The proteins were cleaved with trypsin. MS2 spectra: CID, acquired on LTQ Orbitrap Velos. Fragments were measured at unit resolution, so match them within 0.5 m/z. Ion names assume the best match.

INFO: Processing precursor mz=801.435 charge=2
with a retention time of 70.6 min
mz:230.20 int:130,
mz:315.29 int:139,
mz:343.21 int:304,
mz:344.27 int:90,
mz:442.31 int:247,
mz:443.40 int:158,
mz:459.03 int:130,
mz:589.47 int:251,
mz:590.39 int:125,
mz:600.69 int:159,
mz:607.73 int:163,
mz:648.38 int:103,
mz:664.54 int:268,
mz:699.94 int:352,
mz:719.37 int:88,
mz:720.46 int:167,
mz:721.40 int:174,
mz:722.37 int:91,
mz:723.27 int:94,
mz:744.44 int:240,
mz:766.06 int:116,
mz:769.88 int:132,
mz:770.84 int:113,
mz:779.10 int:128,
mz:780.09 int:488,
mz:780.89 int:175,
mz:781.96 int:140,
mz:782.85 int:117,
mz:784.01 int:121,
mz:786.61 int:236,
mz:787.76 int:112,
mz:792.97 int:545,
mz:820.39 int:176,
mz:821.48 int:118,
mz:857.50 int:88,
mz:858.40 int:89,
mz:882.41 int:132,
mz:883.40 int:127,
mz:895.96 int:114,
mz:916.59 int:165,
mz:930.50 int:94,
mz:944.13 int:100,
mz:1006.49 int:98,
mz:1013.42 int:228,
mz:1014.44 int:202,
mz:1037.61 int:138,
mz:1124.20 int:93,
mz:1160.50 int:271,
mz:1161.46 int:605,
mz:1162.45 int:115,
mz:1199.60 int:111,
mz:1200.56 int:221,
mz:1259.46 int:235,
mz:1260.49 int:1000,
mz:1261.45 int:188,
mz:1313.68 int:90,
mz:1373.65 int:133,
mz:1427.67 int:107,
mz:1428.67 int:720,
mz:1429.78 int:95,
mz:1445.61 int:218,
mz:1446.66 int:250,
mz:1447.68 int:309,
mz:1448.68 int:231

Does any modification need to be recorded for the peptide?
Yes, the peptide bears a TMT 6/10/11-plex tag on the N-terminus.

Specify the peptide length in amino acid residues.
Length: 11 residues.

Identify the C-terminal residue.
Arginine [R].

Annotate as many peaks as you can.
315.29	a1
343.21	b1
442.31	b2
589.47	b3
590.39	b3 iso1
720.46	b4
882.41	y7
1013.42	y8
1160.50	y9
1199.60	b8
1259.46	y10
1427.67	b10

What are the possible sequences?
#1 (tmt)-IVFMTTNYIDR, very strong, 99%

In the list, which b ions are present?
b1, b2, b3, b4, b8 and b10.

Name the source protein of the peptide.
Mitochondrial chaperone BCS1 (Bcs1l, Q9CZP5), residues 326 to 336.